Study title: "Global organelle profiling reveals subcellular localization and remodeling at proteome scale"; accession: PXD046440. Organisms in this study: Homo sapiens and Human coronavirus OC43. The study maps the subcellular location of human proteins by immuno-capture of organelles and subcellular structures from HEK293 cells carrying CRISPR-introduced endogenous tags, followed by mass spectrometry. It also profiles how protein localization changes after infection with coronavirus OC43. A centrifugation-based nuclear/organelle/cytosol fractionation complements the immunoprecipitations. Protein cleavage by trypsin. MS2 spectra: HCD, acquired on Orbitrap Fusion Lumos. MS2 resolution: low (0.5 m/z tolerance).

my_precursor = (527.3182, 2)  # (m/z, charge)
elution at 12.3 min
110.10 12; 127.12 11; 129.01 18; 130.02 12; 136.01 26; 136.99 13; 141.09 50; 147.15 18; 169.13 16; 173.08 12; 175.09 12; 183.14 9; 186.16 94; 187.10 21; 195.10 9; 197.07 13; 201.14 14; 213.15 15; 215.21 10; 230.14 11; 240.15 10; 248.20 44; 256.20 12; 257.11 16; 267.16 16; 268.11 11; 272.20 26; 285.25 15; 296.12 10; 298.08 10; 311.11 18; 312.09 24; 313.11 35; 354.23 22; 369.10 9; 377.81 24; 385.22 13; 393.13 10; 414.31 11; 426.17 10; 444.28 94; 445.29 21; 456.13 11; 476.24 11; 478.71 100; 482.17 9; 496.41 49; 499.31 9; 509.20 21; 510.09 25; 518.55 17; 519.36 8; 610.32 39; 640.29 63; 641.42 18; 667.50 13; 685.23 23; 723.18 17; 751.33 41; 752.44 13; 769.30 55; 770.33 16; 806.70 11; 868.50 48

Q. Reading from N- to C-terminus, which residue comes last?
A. Residue: lysine (K).

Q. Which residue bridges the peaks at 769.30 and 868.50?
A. For a gap of 99.20, the match is valine (V), with residue mass 99.07.

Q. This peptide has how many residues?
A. 9 residues long.

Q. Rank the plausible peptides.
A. (+57.02)-KVEPVPVTK (highly likely, 85%); K(+57.02)VEPVPVTK (less likely, 5%)
These differ only in where the modification sits.

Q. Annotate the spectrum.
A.
- 444.28: y4
- 186.16: b1
- 640.29: y6
- 769.30: y7
- 868.50: y8
- 248.20: y2
- 610.32: b5
- 272.20: y5(2+)
- 445.29: y4+i
- 641.42: y6+i
- 147.15: y1
- 518.55: parent-H2O(2+)
- 257.11: a2
- 770.33: y7+i
- 267.16: b2-H2O
- 285.25: b2
- 385.22: y7(2+)
- 230.14: y2-H2O
- 414.31: b3

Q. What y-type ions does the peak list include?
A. y1, y2, y4, y5, y6, y7 and y8.

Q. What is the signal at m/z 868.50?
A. It is y8 at m/z 868.50: the last 8 residues (VEPVPVTK), charge 1+.